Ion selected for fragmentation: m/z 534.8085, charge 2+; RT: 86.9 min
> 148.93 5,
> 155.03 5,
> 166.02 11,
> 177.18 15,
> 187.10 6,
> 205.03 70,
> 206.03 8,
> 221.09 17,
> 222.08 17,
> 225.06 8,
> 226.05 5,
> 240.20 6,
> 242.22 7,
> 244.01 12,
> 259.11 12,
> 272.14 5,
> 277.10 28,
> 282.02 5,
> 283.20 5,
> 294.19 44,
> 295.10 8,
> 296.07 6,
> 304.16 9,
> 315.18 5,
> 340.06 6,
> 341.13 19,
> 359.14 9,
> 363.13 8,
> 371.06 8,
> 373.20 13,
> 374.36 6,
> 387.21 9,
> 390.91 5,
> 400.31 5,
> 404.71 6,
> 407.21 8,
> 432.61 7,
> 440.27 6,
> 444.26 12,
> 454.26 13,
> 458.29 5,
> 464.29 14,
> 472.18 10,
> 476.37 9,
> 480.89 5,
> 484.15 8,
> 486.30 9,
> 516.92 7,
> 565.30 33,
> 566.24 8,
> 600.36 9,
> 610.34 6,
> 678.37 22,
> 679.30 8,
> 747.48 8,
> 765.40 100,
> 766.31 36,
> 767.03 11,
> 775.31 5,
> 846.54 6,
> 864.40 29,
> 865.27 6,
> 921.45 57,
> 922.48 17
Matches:
1) FGVSLTGLKF	99%
Mods: none
Calculated mass: 1067.6015 Da
Mass error: +0.9 ppm
Bonds covered: 9 of 9
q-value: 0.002
Source protein: Copper amine oxidase domain protein (HMPREF0389_01225, D6GSY8)
Position in protein: 455-464
Precursor neutral mass: 1067.602 Da
Termini: one end was not made by the enzyme
Order taken from the database: none
Ion assignments: {"y1+": 166.02, "y2+": 294.19, "y3+": 407.21, "y4+": 464.29, "y5+": 565.30, "y5++": 283.20, "y6+": 678.37, "y7+": 765.40, "y8+": 864.40, "y9+": 921.45, "b2+": 205.03, "b3+": 304.16, "b8+": 775.31, "y2-NH3+": 277.10, "y8-H2O+": 846.54, "b2-H2O+": 187.10, "b4-H2O+": 373.20, "b5-H2O+": 486.30, "a2+": 177.18, "a4+": 363.13, "y5+ iso1": 566.24, "y6+ iso1": 679.30, "y7+ iso1": 766.31, "y8+ iso1": 865.27, "y9+ iso1": 922.48}

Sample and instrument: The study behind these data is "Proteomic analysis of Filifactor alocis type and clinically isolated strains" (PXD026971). Sampled organism(s): Filifactor alocis. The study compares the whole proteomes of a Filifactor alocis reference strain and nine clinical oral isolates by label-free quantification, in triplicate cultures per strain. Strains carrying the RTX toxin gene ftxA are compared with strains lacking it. Sample details: material: cells; medium: fastidious anaerobe agar; time: 3 days; extract: tryptic digest (PreOmics iST). Enzymatic digestion was performed using trypsin. The fragmentation method was HCD, and the measurements were made on Orbitrap Fusion. Fragments were measured at unit resolution, so match them within 0.5 m/z.